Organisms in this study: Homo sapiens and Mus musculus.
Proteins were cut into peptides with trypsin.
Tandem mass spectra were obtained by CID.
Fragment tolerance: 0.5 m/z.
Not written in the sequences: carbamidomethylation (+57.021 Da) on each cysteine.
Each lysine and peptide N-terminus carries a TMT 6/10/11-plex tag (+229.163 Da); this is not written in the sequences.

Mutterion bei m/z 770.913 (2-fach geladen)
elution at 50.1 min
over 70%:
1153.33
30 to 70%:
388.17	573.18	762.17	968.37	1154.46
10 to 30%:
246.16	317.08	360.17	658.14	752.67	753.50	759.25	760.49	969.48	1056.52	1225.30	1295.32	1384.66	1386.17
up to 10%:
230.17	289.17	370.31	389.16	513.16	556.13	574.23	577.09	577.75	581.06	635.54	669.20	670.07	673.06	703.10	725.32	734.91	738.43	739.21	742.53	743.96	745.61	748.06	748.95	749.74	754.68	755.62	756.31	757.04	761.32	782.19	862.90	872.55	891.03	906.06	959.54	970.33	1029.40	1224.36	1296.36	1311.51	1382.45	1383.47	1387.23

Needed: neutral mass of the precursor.
It comes to 1539.811 Da, via (m/z − 1.00728) × 2.

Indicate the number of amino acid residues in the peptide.
Peptide length = 13 residues.

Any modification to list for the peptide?
No, none.

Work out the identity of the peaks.
246.16 is y2+ | 289.17 is a1+ | 317.08 is b1+ | 360.17 is a2+ | 388.17 is b2+ | 389.16 is b2+ iso1 | 556.13 is y5-NH3+ | 573.18 is y5+ | 574.23 is y5+ iso1 | 577.09 is y11++ | 669.20 is b5+ | 759.25 is y7+ | 762.17 is precursor-H2O++ | 968.37 is b8+ | 969.48 is b8+ iso1 | 1056.52 is y10+ | 1153.33 is y11+ | 1154.46 is y11+ iso1

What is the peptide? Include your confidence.
SAPPSLGEPTEAR
Probability: 0.99

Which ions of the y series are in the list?
y2, y5, y7, y10 and y11.

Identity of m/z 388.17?
For m/z 388.17, the assignment is b2+: the first 2 residues (SA), charge 1+.

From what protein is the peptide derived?
Kalirin (Kalrn, A2CG49, Mus musculus), residues 692 to 704.